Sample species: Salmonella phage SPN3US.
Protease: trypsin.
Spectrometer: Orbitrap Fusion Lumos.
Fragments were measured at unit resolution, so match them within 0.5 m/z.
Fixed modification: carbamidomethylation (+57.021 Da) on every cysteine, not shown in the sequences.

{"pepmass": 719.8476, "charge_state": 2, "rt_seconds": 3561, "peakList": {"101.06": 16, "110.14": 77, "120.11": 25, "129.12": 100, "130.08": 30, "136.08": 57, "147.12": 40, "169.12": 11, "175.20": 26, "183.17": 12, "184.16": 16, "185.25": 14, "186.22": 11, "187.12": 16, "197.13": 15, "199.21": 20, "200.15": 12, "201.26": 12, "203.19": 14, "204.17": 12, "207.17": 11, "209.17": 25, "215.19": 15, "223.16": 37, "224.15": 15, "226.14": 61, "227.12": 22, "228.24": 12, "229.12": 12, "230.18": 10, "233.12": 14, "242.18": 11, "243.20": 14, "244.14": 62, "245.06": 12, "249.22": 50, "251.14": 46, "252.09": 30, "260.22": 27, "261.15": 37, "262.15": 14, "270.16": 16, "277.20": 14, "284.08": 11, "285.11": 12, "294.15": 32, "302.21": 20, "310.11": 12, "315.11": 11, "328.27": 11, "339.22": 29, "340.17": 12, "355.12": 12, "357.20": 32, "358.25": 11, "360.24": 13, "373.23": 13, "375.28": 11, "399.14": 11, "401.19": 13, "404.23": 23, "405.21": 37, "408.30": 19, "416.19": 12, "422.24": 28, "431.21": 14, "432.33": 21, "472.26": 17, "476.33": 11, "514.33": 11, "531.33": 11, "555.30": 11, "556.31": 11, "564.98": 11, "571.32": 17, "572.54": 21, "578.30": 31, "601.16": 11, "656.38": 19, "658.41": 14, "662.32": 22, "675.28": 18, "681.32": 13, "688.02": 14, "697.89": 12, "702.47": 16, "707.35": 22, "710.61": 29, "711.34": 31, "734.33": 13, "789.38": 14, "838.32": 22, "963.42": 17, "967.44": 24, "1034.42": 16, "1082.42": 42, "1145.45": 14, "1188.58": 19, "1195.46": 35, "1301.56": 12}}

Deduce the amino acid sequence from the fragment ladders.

For the precursor at m/z 719.8476 in charge state 2+, the neutral mass is 1437.681 Da.

Series: y; read from: C-terminus; start: water plus a proton (19.018):
y1 147.12: +128.10 = K/Q
y2 294.15: +147.03 = F
y3 422.24: +128.09 = K/Q
y? 578.30: +156.06 = perhaps R, or G + V (order unknown)
y? 707.35: +129.05 = E
y? 838.32: +130.97 = M
y? 967.44: +129.12 = E
y? 1082.42: +114.98 = D
y? 1195.46: +113.04 = L/I
Interval from the last y ion to the full peptide (MH+): 243.23 = perhaps D + K/Q, or E + N, or G + W, or R + S (order unknown)

Take a proton (1.007) as the start and read the b series from the N-terminus:
b2 244.14: +243.13 = perhaps D + K/Q, or E + N, or G + W, or R + S (order unknown)
b3 357.20: +113.06 = L/I
b4 472.26: +115.06 = D
b5 601.16: +128.90 = E
b? 1145.45: +544.29 = an unread stretch
Gap between the last b ion and the whole peptide (MH+, less water): 275.23 = perhaps C(+57.02) + D, or F + K/Q, or K/Q + M(+15.99) (order unknown)

The steps fix <gap 243.13>LDEME<gap 156.06>(K/Q)F(K/Q), where a mass stands for residues that they leave open. Leu and Ile weigh the same, so both are written L.

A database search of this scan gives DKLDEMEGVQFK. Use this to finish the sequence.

The gap of 243.13 is DK, calculated 243.122.
The gap of 156.06 is GV, calculated 156.090.
Whole peptide: calculated 1437.681 Da, measured 1437.681.

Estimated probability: 99%
Matched peaks: imm. F (120.11), y1-H2O (129.12), y1 (147.12), b2-H2O (226.14), b2 (244.14), y2 (294.15), b3-H2O (339.22), b3 (357.20), b3 M+1 (358.25), y3-H2O (404.23), y3-NH3 (405.21), y3 (422.24), b4 (472.26), y5 (578.30), b5 (601.16), y11^2 (662.32), y6 (707.35), y7 (838.32), y8 (967.44), y9 (1082.42), b10 (1145.45), y10 (1195.46)